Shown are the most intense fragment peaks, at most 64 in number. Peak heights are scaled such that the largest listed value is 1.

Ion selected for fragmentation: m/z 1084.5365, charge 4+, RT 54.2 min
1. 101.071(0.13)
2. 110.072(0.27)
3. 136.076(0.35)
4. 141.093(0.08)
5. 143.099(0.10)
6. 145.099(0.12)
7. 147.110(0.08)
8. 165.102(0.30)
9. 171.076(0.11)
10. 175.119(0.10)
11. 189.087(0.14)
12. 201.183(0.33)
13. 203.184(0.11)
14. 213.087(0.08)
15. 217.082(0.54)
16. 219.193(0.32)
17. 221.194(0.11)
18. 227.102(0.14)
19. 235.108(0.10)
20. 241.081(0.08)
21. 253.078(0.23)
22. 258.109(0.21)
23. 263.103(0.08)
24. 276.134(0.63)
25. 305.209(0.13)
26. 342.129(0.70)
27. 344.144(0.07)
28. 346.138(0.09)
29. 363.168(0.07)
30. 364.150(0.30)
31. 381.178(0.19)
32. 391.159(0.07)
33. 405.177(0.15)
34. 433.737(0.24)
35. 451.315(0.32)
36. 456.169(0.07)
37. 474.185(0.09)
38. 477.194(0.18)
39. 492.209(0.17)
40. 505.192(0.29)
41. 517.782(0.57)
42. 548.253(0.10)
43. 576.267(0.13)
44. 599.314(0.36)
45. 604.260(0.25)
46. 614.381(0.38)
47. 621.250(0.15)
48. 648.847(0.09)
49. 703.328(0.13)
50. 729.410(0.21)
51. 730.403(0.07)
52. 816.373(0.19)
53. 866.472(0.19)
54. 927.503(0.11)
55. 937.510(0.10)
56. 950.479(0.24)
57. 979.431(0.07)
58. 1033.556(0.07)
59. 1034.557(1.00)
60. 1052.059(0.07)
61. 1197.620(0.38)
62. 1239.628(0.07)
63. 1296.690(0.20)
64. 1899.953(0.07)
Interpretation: TDFQEGSAETLYESVHSQILSLPEDYVVYPAHDYK(+304.21), strong
PTMs: an iTRAQ 8-plex tag on K35
Elemental formula: C189[13C]7H288N45[15N]O65
Monoisotopic mass: 4334.0850 Da
Mass error: +7.4 ppm
Intensity explained: 71%
Measured neutral mass: 4334.117 Da
Residues whose order the peaks leave open: T1-D2, G6-L22, P23-V27
Peak annotations:
- 101.07: imm(Q)
- 110.07: imm(H)
- 136.08: imm(Y)
- 189.09: a2
- 217.08: b2
- 227.10: int PE
- 235.11: int DF-CO
- 258.11: int QE
- 263.10: int DF
- 276.13: int FQ
- 342.13: int PED
- 346.14: b3-H2O
- 364.15: b3
- 391.16: int DFQ
- 405.18: int FQE
- 433.74: y4^2
- 451.32: y1
- 492.21: b4
- 505.19: int PEDY
- 517.78: y6^2
- 599.31: y7^2
- 604.26: int PEDYV
- 614.38: y2
- 621.25: b5
- 648.85: y8^2
- 703.33: int PEDYVV
- 729.41: y3
- 866.47: y4
- 937.51: y5
- 950.48: y13^2
- 1034.56: y6
- 1197.62: y7
- 1296.69: y8
- 1899.95: y13

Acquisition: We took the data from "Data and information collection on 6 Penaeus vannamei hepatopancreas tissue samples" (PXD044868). Organism(s): Penaeus vannamei. The sample: material: hepatopancreas; treatment: white spot syndrome virus infection; time: 12 h post infection. Peptides were produced with trypsin as the protease. Instrument used: Q Exactive HF.